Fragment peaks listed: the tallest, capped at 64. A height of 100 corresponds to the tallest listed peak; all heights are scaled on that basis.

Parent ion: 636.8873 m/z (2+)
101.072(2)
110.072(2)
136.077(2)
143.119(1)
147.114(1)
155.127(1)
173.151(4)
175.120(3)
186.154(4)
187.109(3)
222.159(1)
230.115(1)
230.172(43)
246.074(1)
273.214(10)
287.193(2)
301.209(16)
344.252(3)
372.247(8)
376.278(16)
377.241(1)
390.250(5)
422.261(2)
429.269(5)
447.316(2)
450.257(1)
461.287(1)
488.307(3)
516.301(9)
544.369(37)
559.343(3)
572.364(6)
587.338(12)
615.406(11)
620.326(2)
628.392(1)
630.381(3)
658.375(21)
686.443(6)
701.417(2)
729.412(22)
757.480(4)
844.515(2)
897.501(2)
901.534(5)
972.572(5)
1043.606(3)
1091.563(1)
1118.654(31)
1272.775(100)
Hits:
* [+229.1629]-AAGSAAAPAK[+229.1629] [near certain]
Chemical formula: C50[13C]8H99N13[15N]2O16
Precursor error: -0.2 ppm
Share of listed intensity explained: 81%
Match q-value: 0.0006
Precursor neutral mass: 1271.760 Da
Cleavage: one end was not made by the enzyme
Identified fragments:
230.115  internal SAA
230.172  cleaved tag
273.214  a1
301.209  b1
344.252  a2
372.247  b2
376.278  y1
429.269  b3
447.316  y2
488.307  a4
516.301  b4
544.369  y3
559.343  a5
587.338  b5
615.406  y4
630.381  a6
658.375  b6
686.443  y5
701.417  a7
729.412  b7
757.480  y6
844.515  y7
897.501  b9
901.534  y8
972.572  y9
1272.775  prec

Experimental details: Origin (species): Cupriavidus necator H16. Experimental condition: strain: H16; material: cells. The protein sample was treated with trypsin for digestion. Tandem mass spectra were obtained on Q Exactive. Processing: isotope clusters collapsed and converted to charge 1; other peaks left as measured.